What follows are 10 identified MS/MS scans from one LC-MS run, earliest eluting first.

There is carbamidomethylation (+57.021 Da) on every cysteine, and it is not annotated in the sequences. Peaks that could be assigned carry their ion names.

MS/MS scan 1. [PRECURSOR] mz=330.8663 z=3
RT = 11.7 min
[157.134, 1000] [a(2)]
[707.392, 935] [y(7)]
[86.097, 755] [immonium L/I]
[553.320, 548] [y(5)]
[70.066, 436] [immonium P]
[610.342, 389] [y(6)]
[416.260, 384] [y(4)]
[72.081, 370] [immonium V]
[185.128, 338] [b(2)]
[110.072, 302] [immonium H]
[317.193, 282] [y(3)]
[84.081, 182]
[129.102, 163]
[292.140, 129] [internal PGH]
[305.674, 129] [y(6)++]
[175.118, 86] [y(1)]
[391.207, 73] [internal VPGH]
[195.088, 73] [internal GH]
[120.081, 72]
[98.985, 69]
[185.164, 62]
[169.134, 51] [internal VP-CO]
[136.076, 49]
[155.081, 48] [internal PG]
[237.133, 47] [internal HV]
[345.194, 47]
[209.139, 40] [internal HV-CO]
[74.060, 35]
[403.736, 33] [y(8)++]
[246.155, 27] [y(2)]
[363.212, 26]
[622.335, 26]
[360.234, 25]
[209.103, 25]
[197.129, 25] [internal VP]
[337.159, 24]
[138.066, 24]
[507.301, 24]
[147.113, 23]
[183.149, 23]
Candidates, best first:
1) AIVPGHVAAR | confident, 99%

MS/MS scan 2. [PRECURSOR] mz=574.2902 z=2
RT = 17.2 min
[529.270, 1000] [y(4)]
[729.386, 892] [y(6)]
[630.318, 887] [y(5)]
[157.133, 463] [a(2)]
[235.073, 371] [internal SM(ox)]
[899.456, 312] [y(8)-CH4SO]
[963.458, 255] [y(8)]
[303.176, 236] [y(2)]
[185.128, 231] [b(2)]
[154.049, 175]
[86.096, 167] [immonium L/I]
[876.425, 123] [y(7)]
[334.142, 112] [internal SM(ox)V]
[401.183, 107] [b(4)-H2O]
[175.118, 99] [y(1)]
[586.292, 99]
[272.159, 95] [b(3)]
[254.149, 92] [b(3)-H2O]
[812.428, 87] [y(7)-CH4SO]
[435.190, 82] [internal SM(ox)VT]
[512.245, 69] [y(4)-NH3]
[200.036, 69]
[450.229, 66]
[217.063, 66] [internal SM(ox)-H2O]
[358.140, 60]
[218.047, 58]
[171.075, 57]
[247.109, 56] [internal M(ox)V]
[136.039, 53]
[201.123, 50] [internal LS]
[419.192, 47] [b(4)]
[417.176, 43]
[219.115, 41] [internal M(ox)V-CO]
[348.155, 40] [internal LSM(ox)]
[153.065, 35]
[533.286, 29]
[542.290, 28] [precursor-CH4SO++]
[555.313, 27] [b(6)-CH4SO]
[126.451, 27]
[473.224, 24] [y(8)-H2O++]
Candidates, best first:
1) ALSM(ox)VTPEQR | confident, 99%

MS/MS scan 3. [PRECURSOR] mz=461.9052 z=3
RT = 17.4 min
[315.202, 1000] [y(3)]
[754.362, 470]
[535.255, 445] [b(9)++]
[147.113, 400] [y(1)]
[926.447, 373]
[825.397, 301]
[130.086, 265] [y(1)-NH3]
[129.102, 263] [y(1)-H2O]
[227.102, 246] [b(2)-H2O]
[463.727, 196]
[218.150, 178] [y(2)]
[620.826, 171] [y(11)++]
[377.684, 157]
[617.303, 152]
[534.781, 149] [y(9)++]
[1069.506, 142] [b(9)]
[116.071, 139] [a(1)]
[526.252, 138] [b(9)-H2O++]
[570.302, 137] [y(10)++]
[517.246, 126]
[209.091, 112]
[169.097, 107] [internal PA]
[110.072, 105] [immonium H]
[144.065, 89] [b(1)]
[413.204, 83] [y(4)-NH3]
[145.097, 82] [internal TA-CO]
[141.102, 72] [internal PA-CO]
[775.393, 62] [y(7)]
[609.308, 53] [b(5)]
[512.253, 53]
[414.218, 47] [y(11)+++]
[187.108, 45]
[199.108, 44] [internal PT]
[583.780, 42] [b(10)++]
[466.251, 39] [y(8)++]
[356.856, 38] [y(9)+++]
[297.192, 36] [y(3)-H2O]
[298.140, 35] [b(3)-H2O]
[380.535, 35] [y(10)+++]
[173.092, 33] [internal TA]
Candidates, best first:
1) (ac)-TTAHRPTFDPAK | confident, 99%

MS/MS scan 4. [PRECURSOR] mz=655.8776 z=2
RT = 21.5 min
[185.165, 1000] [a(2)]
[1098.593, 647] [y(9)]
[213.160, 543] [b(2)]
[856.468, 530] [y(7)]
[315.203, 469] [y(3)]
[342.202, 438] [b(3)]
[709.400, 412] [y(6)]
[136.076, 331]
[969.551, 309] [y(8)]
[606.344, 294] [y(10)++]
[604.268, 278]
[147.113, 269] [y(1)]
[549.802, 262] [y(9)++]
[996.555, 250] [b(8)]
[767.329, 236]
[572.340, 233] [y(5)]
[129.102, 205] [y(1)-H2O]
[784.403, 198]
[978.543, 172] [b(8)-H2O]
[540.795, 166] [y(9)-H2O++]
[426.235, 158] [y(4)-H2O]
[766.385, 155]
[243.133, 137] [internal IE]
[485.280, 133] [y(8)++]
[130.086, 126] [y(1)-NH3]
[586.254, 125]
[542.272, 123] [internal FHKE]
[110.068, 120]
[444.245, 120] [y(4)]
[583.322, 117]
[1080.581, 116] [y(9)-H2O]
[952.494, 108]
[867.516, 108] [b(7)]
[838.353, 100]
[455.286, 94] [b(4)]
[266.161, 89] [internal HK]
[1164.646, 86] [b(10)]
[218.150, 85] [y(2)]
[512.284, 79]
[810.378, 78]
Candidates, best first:
1) VIELFHKEPAK | confident, 99%
Probable second peptide in the scan: RSEGSSYASDDDIAHLDK (3+), giving 512.284 y(4), 583.322 y(5), 604.268 b(6), 767.329 b(7)

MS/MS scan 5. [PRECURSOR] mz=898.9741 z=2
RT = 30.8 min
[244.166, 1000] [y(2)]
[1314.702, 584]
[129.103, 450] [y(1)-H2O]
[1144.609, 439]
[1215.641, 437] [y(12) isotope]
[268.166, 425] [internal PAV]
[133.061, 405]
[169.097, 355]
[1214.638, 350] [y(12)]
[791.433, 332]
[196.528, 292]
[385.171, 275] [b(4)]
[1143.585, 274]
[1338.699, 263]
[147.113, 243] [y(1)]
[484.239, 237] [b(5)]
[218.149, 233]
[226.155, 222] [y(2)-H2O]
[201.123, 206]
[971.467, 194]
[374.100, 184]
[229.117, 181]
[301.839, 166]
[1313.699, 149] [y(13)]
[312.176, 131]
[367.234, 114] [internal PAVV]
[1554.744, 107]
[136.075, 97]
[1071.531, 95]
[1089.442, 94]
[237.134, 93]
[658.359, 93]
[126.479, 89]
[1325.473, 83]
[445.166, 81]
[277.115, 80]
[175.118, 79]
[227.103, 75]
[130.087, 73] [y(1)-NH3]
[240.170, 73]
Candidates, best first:
1) SEPAVVAGANKDTAELPK | fairly confident, 90%

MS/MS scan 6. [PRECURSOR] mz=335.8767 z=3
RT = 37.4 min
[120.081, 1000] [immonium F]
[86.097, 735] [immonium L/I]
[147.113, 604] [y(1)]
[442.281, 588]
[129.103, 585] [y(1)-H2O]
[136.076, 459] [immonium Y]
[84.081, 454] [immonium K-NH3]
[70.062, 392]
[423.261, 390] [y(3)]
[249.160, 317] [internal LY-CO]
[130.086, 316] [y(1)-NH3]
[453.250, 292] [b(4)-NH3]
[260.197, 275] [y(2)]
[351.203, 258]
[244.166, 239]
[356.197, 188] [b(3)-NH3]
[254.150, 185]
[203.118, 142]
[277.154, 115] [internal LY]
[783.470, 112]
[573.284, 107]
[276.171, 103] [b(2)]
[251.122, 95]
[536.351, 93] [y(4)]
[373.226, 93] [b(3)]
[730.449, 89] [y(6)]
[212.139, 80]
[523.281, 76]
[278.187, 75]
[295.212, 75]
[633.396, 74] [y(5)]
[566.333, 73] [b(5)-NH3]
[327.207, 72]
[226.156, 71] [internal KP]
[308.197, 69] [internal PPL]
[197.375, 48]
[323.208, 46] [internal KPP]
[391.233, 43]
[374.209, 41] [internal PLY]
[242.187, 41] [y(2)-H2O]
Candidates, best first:
1) FKPPLYLK | confident, 99%

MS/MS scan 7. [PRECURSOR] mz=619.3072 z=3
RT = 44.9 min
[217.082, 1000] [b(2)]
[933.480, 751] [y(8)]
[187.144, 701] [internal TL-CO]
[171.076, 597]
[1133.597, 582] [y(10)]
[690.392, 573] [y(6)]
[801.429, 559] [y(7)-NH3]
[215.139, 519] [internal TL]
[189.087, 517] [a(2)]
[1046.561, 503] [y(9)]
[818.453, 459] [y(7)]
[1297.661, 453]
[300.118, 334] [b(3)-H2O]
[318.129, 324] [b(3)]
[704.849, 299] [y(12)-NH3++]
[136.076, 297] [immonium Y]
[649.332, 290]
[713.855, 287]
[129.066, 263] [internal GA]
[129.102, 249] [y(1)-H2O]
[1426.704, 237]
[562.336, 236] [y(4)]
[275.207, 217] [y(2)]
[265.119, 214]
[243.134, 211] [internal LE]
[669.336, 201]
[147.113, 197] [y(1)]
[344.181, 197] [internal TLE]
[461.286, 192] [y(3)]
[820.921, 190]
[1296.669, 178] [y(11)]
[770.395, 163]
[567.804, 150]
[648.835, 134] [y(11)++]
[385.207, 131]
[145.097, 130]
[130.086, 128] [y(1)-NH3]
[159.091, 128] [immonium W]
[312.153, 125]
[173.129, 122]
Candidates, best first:
1) TDTLEYSLDQGATWKK | confident, 99%

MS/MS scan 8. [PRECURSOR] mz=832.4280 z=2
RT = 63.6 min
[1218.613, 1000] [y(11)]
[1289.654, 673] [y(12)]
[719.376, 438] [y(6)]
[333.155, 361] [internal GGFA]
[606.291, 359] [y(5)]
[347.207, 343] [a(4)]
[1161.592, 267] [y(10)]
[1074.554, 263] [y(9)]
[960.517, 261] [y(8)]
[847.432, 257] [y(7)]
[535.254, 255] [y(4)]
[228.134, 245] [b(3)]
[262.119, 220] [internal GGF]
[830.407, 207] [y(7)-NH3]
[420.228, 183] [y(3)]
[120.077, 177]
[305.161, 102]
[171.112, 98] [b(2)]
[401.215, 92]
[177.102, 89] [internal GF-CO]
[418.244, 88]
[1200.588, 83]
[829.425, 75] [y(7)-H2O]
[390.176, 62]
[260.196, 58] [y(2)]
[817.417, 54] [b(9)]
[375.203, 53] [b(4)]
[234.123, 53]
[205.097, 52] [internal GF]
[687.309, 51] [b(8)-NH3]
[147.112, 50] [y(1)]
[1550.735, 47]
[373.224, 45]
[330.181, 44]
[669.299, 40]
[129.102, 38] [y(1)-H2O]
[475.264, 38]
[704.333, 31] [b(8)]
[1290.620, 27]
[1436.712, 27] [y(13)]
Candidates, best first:
1) IGGFAGSNLQLADCLK | confident, 99%

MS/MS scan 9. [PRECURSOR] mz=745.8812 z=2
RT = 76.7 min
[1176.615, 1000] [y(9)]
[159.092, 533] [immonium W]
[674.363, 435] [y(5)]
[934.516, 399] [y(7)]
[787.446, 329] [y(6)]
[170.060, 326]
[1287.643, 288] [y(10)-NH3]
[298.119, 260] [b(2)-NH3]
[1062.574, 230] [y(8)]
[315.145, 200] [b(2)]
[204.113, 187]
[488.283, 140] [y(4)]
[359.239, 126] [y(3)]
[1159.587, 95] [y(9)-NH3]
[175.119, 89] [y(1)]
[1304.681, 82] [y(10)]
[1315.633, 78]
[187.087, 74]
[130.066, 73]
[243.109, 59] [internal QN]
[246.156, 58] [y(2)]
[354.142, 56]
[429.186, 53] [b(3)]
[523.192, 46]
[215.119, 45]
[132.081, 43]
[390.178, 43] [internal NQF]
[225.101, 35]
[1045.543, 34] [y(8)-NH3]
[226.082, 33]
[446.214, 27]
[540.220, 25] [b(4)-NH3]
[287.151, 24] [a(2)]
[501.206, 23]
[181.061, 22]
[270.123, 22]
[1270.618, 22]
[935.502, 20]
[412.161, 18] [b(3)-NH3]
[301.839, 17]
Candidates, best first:
1) WQNQFIWELAR | confident, 99%

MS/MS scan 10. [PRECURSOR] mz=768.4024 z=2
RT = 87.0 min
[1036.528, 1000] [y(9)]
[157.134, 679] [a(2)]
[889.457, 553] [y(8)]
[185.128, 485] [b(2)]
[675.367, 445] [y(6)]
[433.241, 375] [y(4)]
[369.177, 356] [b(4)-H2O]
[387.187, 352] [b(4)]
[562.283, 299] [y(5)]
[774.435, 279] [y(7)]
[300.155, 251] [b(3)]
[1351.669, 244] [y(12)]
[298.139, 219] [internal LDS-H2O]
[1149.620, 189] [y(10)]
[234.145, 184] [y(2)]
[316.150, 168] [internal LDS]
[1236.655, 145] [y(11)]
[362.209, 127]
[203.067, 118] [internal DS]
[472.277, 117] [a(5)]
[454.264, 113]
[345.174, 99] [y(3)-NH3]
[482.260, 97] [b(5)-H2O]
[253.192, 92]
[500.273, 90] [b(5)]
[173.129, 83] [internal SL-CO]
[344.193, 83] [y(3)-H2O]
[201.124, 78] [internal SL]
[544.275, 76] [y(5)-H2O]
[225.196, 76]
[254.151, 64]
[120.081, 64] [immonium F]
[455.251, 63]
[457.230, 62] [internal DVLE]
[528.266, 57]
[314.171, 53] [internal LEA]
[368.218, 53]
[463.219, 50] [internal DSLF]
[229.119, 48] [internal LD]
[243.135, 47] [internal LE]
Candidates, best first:
1) ALDSLFDVLEAQSK | confident, 99%

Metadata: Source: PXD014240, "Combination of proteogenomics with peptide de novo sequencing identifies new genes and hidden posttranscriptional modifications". The material is from Sordaria macrospora. Sample conditions: strain: R19027 (wild type); genotype: wild type; genome: PRJNA391581; material: mycelium; time: 7 days; medium: BMM liquid medium; method: trypsin digestion, pH 8. The digesting enzyme was trypsin.